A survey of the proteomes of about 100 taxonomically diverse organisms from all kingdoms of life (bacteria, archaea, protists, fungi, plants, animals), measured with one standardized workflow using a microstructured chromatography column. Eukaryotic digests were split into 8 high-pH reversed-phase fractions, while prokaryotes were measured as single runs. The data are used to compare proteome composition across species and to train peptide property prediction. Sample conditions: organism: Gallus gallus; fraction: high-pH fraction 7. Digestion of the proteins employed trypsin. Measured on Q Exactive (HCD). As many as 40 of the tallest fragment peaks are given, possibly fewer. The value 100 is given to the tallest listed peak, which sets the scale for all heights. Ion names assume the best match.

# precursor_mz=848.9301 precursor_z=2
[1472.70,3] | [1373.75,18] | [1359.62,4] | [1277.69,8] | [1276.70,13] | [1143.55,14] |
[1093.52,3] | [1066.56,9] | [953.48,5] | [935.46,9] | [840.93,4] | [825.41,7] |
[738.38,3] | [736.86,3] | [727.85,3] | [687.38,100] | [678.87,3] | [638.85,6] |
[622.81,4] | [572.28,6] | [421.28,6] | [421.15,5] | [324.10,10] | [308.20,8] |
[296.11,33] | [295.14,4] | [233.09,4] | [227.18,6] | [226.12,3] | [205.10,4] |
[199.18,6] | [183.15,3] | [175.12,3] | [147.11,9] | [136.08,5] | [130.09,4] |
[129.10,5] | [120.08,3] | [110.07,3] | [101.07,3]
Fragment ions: 147.11 -> y1 +K; 738.38 -> y7; 825.41 -> y8 +S; 953.48 -> y9 +Q; 1066.56 -> y10 +I; 1276.70 -> y12 +PI; 638.85 -> y12^2; 1373.75 -> y13 +P; 687.38 -> y13^2; 324.10 -> b2 +C(+57.02)Y; 421.15 -> b3 +P; 129.10 -> y1-H2O; 130.09 -> y1-NH3; 935.46 -> y9-H2O; 678.87 -> y13-NH3^2; 296.11 -> a2; 199.18 -> internal II-CO; 227.18 -> internal II; 308.20 -> internal PPI; 421.28 -> internal PPII; 101.07 -> imm. Q; 136.08 -> imm. Y
Ranking:
- C(+57.02)YPPIIQSGGNYSLK (prob. 90%)
Modified residues: carbamidomethylation on C1
Bond coverage: 7 of 14
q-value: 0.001
Protein's organism: Danio rerio
Specificity: one end was not made by the enzyme